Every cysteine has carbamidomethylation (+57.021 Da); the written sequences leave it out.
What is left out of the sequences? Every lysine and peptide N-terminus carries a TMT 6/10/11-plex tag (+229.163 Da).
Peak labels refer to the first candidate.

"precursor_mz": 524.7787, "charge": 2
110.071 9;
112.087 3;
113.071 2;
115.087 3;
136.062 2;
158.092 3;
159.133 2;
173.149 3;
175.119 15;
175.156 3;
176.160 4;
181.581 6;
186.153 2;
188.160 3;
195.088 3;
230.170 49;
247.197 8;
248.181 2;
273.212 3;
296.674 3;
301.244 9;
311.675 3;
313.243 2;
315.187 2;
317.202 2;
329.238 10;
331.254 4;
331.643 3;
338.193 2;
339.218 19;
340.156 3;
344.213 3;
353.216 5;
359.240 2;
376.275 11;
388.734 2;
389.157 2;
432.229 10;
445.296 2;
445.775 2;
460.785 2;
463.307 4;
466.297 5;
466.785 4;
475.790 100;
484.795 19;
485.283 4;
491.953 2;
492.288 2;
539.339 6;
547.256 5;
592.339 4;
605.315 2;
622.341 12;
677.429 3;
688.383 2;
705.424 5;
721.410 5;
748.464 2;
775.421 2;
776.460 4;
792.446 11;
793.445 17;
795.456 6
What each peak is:
- y1+ +R, 175.119
- y3+ +LA, 359.240
- b1+ +V, 329.238
- b2+ +H, 466.297
- y1-NH3+, 158.092
- y5-H3PO4+, 485.283
- y6-H3PO4+, 622.341
- y6-H3PO4++, 311.675
- b4-H3PO4+, 592.339
- b4-H3PO4++, 296.674
- b5-H3PO4+, 705.424
- b5-H3PO4++, 353.216
- b6-H3PO4+, 776.460
- b6-H3PO4++, 388.734
- a1+, 301.244
- precursor-H3PO4++, 475.790
- int(HG), 195.088
- immonium H, 110.071
- immonium R-NH3, 112.087
- tag ion, 230.170
First choice: VHGS[Phospho]LAR, firm, 98%
Mods: phosphorylation on S4
Formula: C39[13C]4H75N13[15N]O14P
Error: -0.1 ppm
Share of listed intensity explained: 55%
Bond coverage: 4 of 6
Source protein: Small ribosomal subunit protein eS30 (RPS30, O96269)
Location: 4-10
Order not fixed by the main ion series: G3-S4, L5-A6

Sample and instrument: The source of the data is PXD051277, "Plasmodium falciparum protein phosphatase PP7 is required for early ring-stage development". Sample from Plasmodium falciparum 3D7. The study examines the role of the calcium-dependent phosphatase PP7 in asexual blood-stage Plasmodium falciparum using a rapamycin-inducible DiCre gene disruption line. Schizonts from vehicle (DMSO) and rapamycin-treated PP7-HA:loxP parasites (five replicates each) were pooled into one TMT10plex set for phosphoproteomics, so each run mixes both conditions. Enzymatic digestion was performed using trypsin. The peptide ions were fragmented by HCD; the mass spectrometer was Orbitrap Eclipse.